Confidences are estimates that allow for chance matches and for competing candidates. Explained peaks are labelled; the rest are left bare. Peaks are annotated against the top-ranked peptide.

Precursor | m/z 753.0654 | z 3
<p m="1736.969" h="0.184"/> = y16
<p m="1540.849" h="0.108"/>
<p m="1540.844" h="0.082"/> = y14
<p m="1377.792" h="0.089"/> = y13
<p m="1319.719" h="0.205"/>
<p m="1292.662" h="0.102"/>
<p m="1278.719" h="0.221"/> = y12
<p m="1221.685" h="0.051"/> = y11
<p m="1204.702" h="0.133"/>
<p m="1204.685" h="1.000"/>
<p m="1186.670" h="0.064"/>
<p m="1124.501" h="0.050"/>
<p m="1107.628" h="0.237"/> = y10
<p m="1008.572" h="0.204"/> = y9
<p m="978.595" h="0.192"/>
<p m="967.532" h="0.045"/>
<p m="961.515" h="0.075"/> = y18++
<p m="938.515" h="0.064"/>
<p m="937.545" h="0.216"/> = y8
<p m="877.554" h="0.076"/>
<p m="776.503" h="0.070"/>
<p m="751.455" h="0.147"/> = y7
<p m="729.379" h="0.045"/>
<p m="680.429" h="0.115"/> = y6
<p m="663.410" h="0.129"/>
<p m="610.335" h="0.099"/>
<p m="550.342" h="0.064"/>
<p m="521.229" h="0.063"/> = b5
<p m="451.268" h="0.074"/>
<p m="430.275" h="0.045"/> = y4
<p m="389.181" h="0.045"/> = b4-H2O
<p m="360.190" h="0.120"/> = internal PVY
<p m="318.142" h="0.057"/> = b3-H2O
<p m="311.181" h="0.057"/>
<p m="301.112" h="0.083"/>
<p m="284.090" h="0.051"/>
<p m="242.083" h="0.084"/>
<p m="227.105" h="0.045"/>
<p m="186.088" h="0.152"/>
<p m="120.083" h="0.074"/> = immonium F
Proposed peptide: FSTANPVYVGNVAWAHILAAR - 0.99
Mods: none; Molecular formula: C105H157N29O27; Matched intensity: 40%; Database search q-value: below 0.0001; Precursor neutral mass: 2256.174 Da
Further peaks fit a co-eluting peptide: NADPETTLLVYLR, 2+, precursor 752.90. Ions: b2 = 186.088 | b3 = 301.112 | y3 = 451.268 | y6 = 776.503 | y7 = 877.554 | y8 = 978.595 | y11 = 1319.719

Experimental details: Enzyme: trypsin.